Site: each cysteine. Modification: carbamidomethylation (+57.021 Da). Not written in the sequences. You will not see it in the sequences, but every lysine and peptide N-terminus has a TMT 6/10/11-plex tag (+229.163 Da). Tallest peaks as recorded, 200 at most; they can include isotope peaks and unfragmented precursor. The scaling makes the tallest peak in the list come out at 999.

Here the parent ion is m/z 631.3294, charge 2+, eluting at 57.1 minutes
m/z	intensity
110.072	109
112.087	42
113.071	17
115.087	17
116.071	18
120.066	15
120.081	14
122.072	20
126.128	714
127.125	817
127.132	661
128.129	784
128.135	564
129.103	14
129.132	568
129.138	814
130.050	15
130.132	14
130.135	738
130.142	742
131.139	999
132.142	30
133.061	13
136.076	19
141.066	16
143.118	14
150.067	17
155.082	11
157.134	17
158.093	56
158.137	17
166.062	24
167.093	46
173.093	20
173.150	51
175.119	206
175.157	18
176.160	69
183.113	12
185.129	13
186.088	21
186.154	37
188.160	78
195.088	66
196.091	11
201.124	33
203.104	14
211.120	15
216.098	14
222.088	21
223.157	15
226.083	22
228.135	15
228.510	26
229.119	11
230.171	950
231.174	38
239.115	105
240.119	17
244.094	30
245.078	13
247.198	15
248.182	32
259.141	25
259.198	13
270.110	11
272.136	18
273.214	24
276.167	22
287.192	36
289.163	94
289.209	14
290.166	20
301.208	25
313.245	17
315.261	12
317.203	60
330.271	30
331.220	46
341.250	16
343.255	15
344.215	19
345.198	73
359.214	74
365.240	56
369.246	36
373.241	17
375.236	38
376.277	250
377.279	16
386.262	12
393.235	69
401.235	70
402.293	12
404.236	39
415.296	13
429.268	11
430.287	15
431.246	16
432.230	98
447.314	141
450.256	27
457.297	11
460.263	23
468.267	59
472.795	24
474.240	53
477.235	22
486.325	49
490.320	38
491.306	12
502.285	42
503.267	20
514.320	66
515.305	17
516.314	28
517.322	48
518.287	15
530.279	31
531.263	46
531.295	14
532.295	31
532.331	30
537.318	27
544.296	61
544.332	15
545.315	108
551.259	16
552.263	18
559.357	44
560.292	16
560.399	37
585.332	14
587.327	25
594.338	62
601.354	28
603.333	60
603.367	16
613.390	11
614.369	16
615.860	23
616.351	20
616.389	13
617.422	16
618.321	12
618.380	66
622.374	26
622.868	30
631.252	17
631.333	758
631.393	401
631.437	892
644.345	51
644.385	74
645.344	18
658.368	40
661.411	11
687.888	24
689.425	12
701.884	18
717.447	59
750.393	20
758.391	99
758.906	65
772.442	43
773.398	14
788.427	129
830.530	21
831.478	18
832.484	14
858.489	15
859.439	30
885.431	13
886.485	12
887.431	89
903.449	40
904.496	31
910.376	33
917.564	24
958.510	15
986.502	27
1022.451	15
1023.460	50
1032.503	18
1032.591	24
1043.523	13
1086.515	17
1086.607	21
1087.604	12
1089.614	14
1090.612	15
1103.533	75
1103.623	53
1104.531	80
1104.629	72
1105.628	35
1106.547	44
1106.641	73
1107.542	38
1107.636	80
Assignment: EDGLNEVTR - very high, 99%
Precursor error: -5.6 ppm
Explained intensity: 61%
Backbone bonds with an ion: 8 of 8
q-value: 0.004
Measured neutral mass: 1260.644 Da
Residues whose order the peaks leave open: none
Peak annotations: y1 = 175.119 | y2 = 276.167 | y3 = 375.236 | y5 = 618.321 | y7 = 788.427 | y8 = 903.449 | b1 = 359.214 | b2 = 474.240 | b3 = 531.263 | b4 = 644.345 | b5 = 758.391 | b6 = 887.431 | b7 = 986.502 | y1-NH3 = 158.093 | y2-NH3 = 259.141 | a1 = 331.220 | a3 = 503.267 | a4 = 616.351 | a6 = 859.439 | a7 = 958.510 | parent^2 = 631.333 | Imm-R-NH3 = 112.087 | tag ion = 230.171 | reporter ion = 126.128 | reporter ion = 127.125 | reporter ion = 127.132 | reporter ion = 128.129 | reporter ion = 128.135 | reporter ion = 129.132 | reporter ion = 129.138 | reporter ion = 130.132 | reporter ion = 130.135 | reporter ion = 130.142 | reporter ion = 131.139 | reporter ion M+1 = 132.142 | tag ion M+1 = 231.174 | b4 M+1 = 645.344

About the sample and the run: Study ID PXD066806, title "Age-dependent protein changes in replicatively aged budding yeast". Species of origin: Saccharomyces cerevisiae. Experimental condition: strain: BY4743 (diploid); material: isolated nuclei. The sample was digested using trypsin. Which instrument? Q Exactive.